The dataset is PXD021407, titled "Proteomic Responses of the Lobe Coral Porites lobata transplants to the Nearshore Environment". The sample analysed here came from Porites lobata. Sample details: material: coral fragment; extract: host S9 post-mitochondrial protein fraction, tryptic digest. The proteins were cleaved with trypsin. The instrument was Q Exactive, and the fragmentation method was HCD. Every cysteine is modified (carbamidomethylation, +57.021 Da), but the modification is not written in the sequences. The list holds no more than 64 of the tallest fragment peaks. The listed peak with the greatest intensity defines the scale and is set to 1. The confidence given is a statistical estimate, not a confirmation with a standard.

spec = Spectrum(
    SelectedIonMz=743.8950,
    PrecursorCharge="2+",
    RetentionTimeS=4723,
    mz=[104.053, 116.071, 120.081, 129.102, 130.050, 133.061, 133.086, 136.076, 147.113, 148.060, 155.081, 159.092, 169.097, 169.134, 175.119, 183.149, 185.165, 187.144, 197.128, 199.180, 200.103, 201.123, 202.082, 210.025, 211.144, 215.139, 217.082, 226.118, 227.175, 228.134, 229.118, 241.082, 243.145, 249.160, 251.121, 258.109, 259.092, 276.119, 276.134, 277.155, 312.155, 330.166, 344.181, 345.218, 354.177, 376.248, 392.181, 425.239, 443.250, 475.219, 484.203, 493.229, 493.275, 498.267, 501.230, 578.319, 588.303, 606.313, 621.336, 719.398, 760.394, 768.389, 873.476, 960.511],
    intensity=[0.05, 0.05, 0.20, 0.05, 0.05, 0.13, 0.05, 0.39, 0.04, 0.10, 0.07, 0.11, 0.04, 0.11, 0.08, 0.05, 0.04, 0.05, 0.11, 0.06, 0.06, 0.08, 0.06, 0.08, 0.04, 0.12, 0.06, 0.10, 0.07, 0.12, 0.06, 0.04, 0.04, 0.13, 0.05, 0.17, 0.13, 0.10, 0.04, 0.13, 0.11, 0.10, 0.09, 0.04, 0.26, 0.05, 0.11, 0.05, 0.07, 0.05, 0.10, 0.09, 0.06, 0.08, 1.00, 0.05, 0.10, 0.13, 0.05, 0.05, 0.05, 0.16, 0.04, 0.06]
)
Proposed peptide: YLDTLIGPLPGAQE, probability 99%
Mods: none | Molecular formula: C68H107N15O22 | Calculated mass: 1485.7715 Da | Precursor error: +2.6 ppm | Intensity explained: 70% | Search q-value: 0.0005 | From protein: Peptidase S9 prolyl oligopeptidase catalytic domain-containing protein (PLOB_00029391, A0ABN8NVU3) | Species: Porites lobata | Observed mass: 1485.775 Da
Labelled peaks:
- y1-18, 130.050
- immonium Y, 136.076
- y1, 148.060
- int(GP), 155.081
- int(PL-28), 183.149
- int(TL-28), 187.144
- int(TL-18), 197.128
- int(LI-28), 199.180
- int(AQ), 200.103
- int(LD-28), 201.123
- int(PL), 211.144
- int(TL), 215.139
- int(DT), 217.082
- int(PGA), 226.118
- int(LI), 227.175
- int(LD), 229.118
- a2, 249.160
- y2-18, 258.109
- y2-17, 259.092
- y2, 276.119
- b2, 277.155
- int(LDT-18), 312.155
- int(LDT), 330.166
- int(PGAQ), 354.177
- b3, 392.181
- int(LDTL), 443.250
- b4-18, 475.219
- y5-17, 484.203
- b4, 493.229
- y5, 501.230
- a5, 578.319
- b5-18, 588.303
- b5, 606.313
- b6, 719.398
- y8, 768.389
- b8, 873.476